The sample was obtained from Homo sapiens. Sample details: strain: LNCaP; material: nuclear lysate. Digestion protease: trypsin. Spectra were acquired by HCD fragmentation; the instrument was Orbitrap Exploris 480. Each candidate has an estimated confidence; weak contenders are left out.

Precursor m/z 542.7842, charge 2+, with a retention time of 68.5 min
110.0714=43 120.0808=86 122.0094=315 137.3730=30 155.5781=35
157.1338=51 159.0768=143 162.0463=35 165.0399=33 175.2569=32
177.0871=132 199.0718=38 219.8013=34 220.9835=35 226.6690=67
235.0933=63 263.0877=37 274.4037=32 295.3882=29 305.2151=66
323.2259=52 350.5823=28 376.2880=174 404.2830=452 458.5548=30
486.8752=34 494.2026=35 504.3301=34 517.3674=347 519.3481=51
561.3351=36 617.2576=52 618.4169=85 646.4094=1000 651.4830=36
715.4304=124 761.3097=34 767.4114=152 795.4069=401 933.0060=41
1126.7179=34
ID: [TMTpro]-VLEC[Methylthio]LAS
Conf.: 0.95
Other candidates: none found
PTMs: a TMTpro tag on the N-terminus and methylthio (MMTS) blocking on C4; Formula: C40[13C]7H82N8[15N]2O14S2; Monoisotopic mass: 1083.5629 Da; Backbone bonds with an ion: 5 of 6; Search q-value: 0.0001; Species: Homo sapiens; Neutral mass: 1083.554 Da
Assigned peaks: y2 (177.09); b1 (404.28); b2 (517.37); b3 (646.41); b4 (795.41); y2-H2O (159.08); a1 (376.29); a3 (618.42); a4 (767.41); int. C[Methylthio]L-CO (235.09); int. C[Methylthio]L (263.09); whole tag (305.22)